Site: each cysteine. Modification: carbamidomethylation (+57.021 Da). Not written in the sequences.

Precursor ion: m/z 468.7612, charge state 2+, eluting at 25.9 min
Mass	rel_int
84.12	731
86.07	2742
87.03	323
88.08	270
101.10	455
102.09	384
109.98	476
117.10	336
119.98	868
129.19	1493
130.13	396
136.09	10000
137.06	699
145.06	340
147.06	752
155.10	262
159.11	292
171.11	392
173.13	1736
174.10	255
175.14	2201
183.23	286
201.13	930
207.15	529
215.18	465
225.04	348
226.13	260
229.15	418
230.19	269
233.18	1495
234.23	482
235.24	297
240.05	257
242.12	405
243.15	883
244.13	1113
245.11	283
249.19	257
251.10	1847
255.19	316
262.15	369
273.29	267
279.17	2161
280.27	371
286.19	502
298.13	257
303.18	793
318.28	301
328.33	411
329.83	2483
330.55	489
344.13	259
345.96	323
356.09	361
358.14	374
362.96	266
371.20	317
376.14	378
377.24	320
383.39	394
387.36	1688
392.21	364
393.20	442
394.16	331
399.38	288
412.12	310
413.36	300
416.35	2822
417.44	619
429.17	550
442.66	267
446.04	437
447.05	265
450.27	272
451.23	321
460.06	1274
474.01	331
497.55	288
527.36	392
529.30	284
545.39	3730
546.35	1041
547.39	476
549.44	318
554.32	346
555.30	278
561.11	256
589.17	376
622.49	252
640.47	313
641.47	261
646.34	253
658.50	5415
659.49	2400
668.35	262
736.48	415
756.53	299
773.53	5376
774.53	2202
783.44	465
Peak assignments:
imm L/I	86.07
y1	175.14
a2	251.10
b2	279.17
y2-NH3	286.19
y2	303.18
y5²⁺	329.83
y6²⁺	387.36
b3	392.21
y3	416.35
y3 iso1	417.44
precursor-H2O²⁺	460.06
y4-H2O	527.36
y4	545.39
y4 iso1	546.35
y5-H2O	640.47
y5	658.50
y5 iso1	659.49
y6	773.53
y6 iso1	774.53
Best hit: YDLELKR
Reliability: 0.98
Modifications: none | Monoisotopic mass: 935.5076 Da | Error: +0.2 ppm | Share of listed intensity explained: 48% | Bond coverage: 6 of 6 | Protein match: Uncharacterized protein (TGME49_315510, A0A125YVR2) | Organism: Toxoplasma gondii | Neutral mass: 935.508 Da | Order taken from the database: none

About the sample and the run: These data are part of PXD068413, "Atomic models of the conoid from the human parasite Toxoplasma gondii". Sampled organism(s): Toxoplasma gondii. The protease here was trypsin. Mass spectrometer used: Orbitrap Eclipse. Fragment tolerance: 0.5 m/z.